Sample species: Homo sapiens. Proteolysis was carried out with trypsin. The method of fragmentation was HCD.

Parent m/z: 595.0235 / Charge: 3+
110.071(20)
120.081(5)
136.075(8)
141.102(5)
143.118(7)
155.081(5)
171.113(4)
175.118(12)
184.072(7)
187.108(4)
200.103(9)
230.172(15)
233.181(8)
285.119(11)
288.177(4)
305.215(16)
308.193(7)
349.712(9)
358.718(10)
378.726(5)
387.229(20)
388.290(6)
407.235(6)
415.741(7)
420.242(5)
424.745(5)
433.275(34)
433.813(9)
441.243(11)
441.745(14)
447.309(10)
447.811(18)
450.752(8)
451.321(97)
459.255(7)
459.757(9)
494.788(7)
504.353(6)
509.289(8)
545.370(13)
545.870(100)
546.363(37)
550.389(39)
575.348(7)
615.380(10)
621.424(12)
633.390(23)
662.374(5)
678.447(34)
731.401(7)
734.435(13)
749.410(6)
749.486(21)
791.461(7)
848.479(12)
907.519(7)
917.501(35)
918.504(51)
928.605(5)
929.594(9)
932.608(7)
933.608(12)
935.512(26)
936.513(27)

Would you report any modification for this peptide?
Yes, modified as follows: a TMTpro tag on the N-terminus and a TMTpro tag on K13.

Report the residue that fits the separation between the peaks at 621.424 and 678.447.
The gap comes to 57.023. The residue that fits is glycine (G), residue mass 57.021.

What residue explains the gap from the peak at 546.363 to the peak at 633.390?
Gap: 87.027 | Match: serine (S) | Residue mass: 87.032

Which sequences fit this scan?
(tmtpro)-QLSTGGSVAGAVK(tmtpro), very high

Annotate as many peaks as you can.
| m/z | ion |
|---|---|
| 451.321 | y1 |
| 550.389 | y2 |
| 621.424 | y3 |
| 678.447 | y4 |
| 749.486 | y5 |
| 433.275 | b1 |
| 546.363 | b2 |
| 633.390 | b3 |
| 734.435 | b4 |
| 791.461 | b5 |
| 848.479 | b6 |
| 935.512 | b7 |
| 615.380 | b3-H2O |
| 917.501 | b7-H2O |
| 907.519 | a7 |
| 143.118 | VA-CO internal |
| 171.113 | VA internal |
| 187.108 | SV internal |
| 200.103 | AGA internal |
| 305.215 | cleaved tag |
| 936.513 | b7 13C |

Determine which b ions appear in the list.
b1, b2, b3, b4, b5, b6 and b7.

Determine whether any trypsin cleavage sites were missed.
Count: 0.